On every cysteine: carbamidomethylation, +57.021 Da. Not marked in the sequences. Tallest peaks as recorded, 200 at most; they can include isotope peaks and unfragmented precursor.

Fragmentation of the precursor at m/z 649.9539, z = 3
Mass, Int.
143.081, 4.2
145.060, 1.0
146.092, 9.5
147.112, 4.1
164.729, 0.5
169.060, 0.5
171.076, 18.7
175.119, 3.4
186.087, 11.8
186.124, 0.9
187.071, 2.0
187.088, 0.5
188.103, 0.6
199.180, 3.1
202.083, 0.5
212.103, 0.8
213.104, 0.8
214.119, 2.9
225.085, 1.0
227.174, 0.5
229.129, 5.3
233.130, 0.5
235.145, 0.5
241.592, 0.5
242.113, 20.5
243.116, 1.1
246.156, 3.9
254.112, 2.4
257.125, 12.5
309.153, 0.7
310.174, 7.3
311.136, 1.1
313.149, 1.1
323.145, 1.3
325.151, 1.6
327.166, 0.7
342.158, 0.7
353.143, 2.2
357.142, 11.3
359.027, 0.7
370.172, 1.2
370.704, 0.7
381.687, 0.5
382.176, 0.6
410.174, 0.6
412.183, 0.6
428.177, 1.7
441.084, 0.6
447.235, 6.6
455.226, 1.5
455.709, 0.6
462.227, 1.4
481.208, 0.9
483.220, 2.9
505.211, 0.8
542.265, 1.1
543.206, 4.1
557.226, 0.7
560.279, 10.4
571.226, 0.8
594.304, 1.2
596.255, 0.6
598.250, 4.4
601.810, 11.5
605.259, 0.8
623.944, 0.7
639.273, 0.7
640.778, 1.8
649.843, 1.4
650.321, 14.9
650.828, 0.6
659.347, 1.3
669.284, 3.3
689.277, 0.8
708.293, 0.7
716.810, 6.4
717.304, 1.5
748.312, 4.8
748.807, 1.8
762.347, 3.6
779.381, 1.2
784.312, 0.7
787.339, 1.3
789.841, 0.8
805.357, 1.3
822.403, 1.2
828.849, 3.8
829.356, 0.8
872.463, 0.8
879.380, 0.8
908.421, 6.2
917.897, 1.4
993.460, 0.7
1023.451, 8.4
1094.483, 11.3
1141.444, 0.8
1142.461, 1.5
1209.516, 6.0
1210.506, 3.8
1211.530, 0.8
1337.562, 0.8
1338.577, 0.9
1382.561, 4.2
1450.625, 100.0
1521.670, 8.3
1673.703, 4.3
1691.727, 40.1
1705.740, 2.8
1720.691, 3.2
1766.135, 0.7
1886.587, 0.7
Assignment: AGQP(ox)GAP(ox)GADADEQGFHYK 90%
Modifications: oxidation on P4 and oxidation on P7; Precursor mass error: +0.2 ppm; Bonds covered: 15 of 18; Order not shown by the fragments: A1-Q3, Q14-G15
Ion assignments: 147.112 y1, 310.174 y2, 447.235 y3, 594.304 y4, 779.381 y6, 908.421 y7, 1023.451 y8, 1094.483 y9, 1209.516 y10, 605.259 y10^2, 640.778 y11^2, 1337.562 y12, 669.284 y12^2, 1450.625 y13, 1521.670 y14, 789.841 y15^2, 1691.727 y16, 257.125 b3, 370.172 b4, 762.347 y6-NH3, 381.687 y6-NH3^2, 596.255 y10-H2O^2, 716.810 y13-H2O^2, 1673.703 y16-H2O, 353.143 b4-NH3, 481.208 b6-NH3, 229.129 a3, 143.081 internal-P(ox)G-CO, 171.076 internal-P(ox)G, 186.087 internal-GQ, 187.071 internal-AD, 214.119 internal-QP(ox)-CO, 242.113 internal-QP(ox), 313.149 internal-AP(ox)GA, 342.158 internal-GFH, 357.142 internal-P(ox)GAD, 412.183 internal-P(ox)GAP(ox)G, 428.177 internal-P(ox)GADA, 483.220 internal-P(ox)GAP(ox)GA, 543.206 internal-P(ox)GADAD, 187.088 internal-GQ isotope, 243.116 internal-QP(ox) isotope

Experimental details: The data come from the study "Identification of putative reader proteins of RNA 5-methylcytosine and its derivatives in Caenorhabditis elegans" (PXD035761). Species sampled: Caenorhabditis elegans. Experimental condition: material: whole worm lysate, RNA bait pulldown; time: gravid adult; medium: NGM plates with E. coli HB101. The enzyme used for digestion was trypsin. Measurements were performed with Q Exactive as the instrument. Charge deconvolution was applied to those fragments whose charge was readable.